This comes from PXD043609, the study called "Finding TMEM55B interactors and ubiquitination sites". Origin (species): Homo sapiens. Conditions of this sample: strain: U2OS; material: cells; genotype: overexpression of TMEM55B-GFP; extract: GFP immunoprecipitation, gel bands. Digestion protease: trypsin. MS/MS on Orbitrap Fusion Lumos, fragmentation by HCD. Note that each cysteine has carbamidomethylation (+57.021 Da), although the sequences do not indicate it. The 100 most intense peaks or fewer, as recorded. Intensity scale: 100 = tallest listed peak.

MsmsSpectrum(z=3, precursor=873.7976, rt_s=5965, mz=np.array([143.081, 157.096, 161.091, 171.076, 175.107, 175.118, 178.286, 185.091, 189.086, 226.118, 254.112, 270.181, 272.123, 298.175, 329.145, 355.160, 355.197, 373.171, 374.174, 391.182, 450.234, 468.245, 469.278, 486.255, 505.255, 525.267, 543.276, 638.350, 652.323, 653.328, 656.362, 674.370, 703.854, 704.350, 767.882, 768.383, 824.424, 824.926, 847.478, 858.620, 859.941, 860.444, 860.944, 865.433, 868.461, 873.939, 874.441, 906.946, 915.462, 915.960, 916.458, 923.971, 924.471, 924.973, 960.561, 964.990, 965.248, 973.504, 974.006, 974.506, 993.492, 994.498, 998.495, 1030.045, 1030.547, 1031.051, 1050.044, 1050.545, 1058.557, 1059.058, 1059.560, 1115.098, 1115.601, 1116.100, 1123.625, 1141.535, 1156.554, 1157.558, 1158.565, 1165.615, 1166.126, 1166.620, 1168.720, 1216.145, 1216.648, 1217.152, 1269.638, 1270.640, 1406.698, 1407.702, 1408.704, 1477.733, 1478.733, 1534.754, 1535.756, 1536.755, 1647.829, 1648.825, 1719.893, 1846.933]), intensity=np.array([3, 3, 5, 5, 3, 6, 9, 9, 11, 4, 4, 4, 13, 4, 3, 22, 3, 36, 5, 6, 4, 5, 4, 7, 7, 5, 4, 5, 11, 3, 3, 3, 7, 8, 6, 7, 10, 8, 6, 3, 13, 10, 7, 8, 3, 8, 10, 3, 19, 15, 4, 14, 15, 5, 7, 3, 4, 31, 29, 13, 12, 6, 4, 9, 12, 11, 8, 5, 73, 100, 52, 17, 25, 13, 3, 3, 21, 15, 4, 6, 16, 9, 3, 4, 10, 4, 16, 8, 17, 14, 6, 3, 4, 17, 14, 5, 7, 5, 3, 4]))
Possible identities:
1. STTTIGLVQALGAHLYQNVFACVR (99%)
Elemental formula: C116H187N33O34S
Monoisotopic mass: 2618.3639 Da
Error: +2.7 ppm
Explained intensity: 86%
Bonds covered: 19 of 23
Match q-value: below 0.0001
Order not fixed by the main ion series: S1-T2, N18-V19, A21-V23
Peaks accounted for:
  161.091 a2
  171.076 b2-H2O
  175.118 y1
  189.086 b2
  270.181 internal GLV
  272.123 b3-H2O
  373.171 b4-H2O
  374.174 b4-H2O isotope
  391.182 b4
  486.255 b5-H2O
  505.255 y4
  543.276 b6-H2O
  652.323 y5
  653.328 y5 isotope
  656.362 b7-H2O
  674.370 b7
  703.854 y11²⁺
  704.350 y11²⁺ isotope
  767.882 y13²⁺
  768.383 y13²⁺ isotope
  824.424 y14²⁺
  824.926 y14²⁺ isotope
  859.941 y15²⁺
  860.444 y15²⁺ isotope
  860.944 y15²⁺ 2nd isotope
  865.433 y7
  915.462 y16-NH3²⁺
  915.960 y16-NH3²⁺ isotope
  916.458 y16-NH3²⁺ 2nd isotope
  923.971 y16²⁺
  924.471 y16²⁺ isotope
  924.973 y16²⁺ 2nd isotope
  964.990 y17-NH3²⁺
  973.504 y17²⁺
  974.006 y17²⁺ isotope
  974.506 y17²⁺ 2nd isotope
  993.492 y8
  994.498 y8 isotope
  1030.045 y18²⁺
  1030.547 y18²⁺ isotope
  1031.051 y18²⁺ 2nd isotope
  1050.044 y19-NH3²⁺
  1050.545 y19-NH3²⁺ isotope
  1058.557 y19²⁺
  1059.058 y19²⁺ isotope
  1059.560 y19²⁺ 2nd isotope
  1115.098 y20²⁺
  1115.601 y20²⁺ isotope
  1116.100 y20²⁺ 2nd isotope
  1156.554 y9
  1157.558 y9 isotope
  1158.565 y9 2nd isotope
  1165.615 y21²⁺
  1166.126 y21²⁺ isotope
  1166.620 y21²⁺ 2nd isotope
  1216.145 y22²⁺
  1216.648 y22²⁺ isotope
  1217.152 y22²⁺ 2nd isotope
  1269.638 y10
  1270.640 y10 isotope
  1406.698 y11
  1407.702 y11 isotope
  1408.704 y11 2nd isotope
  1477.733 y12
  1478.733 y12 isotope
  1534.754 y13
  1535.756 y13 isotope
  1536.755 y13 2nd isotope
  1647.829 y14
  1648.825 y14 isotope
  1846.933 y16